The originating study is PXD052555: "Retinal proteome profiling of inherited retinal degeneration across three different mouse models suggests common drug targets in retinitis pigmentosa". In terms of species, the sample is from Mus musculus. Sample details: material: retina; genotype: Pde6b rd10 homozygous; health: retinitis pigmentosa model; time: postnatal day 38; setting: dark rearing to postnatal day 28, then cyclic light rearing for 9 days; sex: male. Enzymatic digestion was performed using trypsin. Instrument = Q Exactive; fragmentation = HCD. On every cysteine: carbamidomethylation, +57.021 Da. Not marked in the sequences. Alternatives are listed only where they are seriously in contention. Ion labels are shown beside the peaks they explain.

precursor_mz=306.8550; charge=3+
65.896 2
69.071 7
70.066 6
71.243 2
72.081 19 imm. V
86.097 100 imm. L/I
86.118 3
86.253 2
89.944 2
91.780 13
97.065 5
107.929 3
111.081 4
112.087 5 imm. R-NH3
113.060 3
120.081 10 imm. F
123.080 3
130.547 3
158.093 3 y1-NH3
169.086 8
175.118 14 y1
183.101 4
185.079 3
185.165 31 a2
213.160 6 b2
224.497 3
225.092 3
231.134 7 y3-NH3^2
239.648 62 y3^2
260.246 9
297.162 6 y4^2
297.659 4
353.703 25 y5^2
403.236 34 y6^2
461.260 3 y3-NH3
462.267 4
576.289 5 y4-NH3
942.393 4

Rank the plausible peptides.
IVLDFRR, very high, 99%